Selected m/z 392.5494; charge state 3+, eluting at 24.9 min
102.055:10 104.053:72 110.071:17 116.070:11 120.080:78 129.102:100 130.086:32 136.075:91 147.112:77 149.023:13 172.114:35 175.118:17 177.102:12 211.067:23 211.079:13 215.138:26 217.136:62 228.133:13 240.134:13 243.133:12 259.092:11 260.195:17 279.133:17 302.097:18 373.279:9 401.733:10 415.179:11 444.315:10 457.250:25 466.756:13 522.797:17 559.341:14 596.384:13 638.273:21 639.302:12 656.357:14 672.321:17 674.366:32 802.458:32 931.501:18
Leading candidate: MIEKDDALLK (99%)
Formula: C51H90N12O17S | Theoretical neutral mass: 1174.6268 Da | Mass error: -0.3 ppm | Residues the ladder does not order: none
Assigned peaks: {"102.06": "immonium E", "104.05": "immonium M", "129.10": "y1-H2O", "130.09": "y1-NH3", "147.11": "y1", "215.14": "int IE-CO", "217.14": "a2", "243.13": "int IE", "260.20": "y2", "302.10": "int DDA", "373.28": "y3", "401.73": "y7 2+", "415.18": "int DDAL", "444.32": "y4", "457.25": "y8-H2O 2+", "522.80": "y9 2+", "559.34": "y5", "656.36": "y6-H2O", "674.37": "y6", "802.46": "y7", "931.50": "y8"}

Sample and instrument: Taxonomy: Actinia fragacea. Recorded for this sample: extract: SDT buffer protein extract, trypsin digest. The peptides result from digestion with trypsin. What were the spectra measured on? Q Exactive HF.